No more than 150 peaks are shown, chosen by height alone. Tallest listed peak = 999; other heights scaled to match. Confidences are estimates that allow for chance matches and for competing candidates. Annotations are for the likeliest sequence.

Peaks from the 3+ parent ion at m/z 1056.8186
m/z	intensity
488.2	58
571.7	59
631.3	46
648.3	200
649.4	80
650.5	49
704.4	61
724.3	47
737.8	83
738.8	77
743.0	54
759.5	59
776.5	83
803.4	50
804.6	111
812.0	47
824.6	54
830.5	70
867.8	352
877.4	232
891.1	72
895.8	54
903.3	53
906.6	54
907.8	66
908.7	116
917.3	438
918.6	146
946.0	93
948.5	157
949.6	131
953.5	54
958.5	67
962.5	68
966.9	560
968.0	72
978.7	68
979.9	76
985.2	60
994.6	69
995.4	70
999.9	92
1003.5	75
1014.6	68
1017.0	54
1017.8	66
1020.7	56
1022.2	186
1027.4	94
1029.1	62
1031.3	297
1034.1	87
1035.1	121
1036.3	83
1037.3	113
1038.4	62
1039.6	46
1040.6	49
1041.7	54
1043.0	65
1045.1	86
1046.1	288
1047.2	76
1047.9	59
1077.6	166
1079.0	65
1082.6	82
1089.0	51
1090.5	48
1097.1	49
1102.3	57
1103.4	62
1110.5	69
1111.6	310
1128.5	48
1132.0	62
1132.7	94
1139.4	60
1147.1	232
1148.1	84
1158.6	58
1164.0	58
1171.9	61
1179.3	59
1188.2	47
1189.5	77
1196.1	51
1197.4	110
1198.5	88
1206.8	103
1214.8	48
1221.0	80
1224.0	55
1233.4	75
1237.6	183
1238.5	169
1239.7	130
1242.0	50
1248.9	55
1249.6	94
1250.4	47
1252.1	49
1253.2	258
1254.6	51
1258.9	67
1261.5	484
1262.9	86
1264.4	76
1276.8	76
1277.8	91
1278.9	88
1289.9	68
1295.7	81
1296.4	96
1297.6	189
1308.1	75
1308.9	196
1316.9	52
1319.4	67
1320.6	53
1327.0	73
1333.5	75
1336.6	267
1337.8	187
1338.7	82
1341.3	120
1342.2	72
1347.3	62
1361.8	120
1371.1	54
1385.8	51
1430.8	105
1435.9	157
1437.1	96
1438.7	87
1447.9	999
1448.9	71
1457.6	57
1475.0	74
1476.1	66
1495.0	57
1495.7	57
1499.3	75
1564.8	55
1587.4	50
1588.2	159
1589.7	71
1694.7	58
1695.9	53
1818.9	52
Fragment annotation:
- y5, 648.3
- y6 +Q, 776.5
- y7 +T, 877.4
- y8 +A, 948.5
- y10 +C[Carbamidomethyl]E, 1237.6
- y11 +V, 1336.6
- y21^2, 1297.6
- b13^2, 803.4
- b14^2 +Q, 867.8
- b15^2 +V, 917.3
- b16^2 +V, 966.9
- b20^2, 1197.4
- b21^2 +Q, 1261.5
- b22^2 +C[Carbamidomethyl], 1341.3
- b9 or y9, 1077.6
- y5 iso1, 649.4
- y10 iso1, 1238.5
- y11 iso1, 1337.8
Shortlist:
#1 ANFDKESERHFIMQVVC[Carbamidomethyl]EATQC[Carbamidomethyl]PDTR - 99%
Elemental formula: C132H206N40O45S3
Share of listed intensity explained: 26%
Bond coverage: 10 of 25
Source protein: Importin subunit beta-1 (Kpnb1, P70168)

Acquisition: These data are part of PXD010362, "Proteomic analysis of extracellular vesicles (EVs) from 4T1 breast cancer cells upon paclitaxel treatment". The sample under study is from Mus musculus. Sample details: strain: 4T1; material: extracellular vesicles; treatment: paclitaxel; time: 72 h; medium: EV-depleted medium with 5% FBS. Which instrument? LTQ Orbitrap Elite. Low-resolution MS/MS; allow 0.5 m/z on fragment masses.